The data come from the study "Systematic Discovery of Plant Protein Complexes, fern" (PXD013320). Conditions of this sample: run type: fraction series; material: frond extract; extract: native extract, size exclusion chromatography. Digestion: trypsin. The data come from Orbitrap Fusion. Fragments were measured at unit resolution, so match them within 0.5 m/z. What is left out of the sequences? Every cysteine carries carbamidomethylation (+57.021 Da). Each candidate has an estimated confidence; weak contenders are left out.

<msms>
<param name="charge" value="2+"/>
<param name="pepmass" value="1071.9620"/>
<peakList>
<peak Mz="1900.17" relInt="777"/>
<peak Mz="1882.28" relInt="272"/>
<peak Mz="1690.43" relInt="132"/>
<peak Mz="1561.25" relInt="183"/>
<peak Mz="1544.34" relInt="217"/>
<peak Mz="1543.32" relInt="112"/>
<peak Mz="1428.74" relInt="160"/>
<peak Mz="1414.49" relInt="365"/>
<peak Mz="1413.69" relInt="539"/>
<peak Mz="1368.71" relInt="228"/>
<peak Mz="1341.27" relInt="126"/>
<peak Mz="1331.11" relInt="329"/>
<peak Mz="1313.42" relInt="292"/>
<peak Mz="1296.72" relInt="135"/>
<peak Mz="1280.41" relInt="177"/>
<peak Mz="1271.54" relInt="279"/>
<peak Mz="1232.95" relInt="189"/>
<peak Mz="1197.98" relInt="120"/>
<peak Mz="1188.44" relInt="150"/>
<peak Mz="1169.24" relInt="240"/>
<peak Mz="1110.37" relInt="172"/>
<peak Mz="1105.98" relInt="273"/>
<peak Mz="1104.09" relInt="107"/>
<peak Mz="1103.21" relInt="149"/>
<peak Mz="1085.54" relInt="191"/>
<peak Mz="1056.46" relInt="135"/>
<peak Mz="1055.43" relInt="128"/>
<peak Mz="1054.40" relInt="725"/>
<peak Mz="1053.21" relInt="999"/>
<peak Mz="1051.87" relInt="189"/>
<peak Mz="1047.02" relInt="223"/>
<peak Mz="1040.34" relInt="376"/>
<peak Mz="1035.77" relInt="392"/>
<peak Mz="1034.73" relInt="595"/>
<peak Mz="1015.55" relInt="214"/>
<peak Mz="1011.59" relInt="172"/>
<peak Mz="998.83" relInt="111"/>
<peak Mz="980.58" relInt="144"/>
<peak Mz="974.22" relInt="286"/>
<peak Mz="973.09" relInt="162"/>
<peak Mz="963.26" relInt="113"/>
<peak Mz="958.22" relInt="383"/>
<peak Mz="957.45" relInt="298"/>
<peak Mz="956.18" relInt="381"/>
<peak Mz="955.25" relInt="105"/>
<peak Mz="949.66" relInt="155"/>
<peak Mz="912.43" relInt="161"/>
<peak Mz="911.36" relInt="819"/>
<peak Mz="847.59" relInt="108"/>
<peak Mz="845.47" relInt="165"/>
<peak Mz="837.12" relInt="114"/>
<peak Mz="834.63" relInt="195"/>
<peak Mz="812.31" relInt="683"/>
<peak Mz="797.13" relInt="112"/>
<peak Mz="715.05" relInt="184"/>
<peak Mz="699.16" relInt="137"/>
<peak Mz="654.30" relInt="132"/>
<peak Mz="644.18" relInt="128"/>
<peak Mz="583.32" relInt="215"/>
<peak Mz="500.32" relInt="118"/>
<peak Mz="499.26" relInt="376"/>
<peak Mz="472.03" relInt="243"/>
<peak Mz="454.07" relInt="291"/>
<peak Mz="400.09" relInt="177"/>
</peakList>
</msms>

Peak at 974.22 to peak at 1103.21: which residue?
Measured gap 128.99 versus residue mass 129.04: a match to glutamate (E).

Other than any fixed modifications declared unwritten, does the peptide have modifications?
No, there is none to report.

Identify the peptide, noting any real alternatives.
EVNEEEDEEEVNDEPIPK 99%

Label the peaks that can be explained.
y8 911.36; y7 812.31; y12 1413.69; y16(2+) 958.22; b8-18 956.18; y9 1040.34; y12 M+1 1414.49; b11 1331.11; b11-18 1313.42; y4 or b4-18 454.07; b8 974.22; b4 472.03; y10 1169.24; y5 583.32; y11-18 1280.41; y8 M+1 912.43; b9 1103.21; b13-17 1543.32; b9 M+1 1104.09